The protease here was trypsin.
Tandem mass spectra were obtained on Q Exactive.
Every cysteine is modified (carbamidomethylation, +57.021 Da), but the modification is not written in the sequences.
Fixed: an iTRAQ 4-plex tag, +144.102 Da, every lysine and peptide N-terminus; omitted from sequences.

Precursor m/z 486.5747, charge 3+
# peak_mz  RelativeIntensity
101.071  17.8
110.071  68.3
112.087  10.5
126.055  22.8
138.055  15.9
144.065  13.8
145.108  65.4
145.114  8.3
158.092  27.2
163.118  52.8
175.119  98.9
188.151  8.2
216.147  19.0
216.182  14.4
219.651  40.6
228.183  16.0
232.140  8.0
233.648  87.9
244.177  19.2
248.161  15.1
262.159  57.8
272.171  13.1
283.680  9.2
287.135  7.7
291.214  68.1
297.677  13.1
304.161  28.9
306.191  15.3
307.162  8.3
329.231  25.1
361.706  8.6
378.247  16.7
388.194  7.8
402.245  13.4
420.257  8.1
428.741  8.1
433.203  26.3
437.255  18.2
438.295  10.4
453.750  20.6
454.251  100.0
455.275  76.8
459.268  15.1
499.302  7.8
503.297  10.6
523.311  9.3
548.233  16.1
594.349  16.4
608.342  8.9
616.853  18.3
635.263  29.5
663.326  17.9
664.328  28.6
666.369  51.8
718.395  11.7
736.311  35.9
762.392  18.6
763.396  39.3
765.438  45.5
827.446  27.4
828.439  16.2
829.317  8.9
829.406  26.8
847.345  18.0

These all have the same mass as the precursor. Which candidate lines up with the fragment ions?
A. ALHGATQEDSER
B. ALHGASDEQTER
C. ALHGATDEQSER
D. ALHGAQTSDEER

It's D: ALHGAQTSDEER.

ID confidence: 99%
Assignments:
101.071: immonium Q
110.071: immonium H
112.087: immonium R-NH3
145.108: intact tag
158.092: y(1)-NH3
175.119: y(1)
188.151: a(1)
216.147: b(1)
233.648: b(3)²⁺
262.159: b(4)²⁺
287.135: y(2)-NH3
297.677: b(5)²⁺
304.161: y(2)
329.231: b(2)
361.706: b(6)²⁺
433.203: y(3)
438.295: a(3)
523.311: b(4)
548.233: y(4)
594.349: b(5)
635.263: y(5)
736.311: y(6)
847.345: y(7)-NH3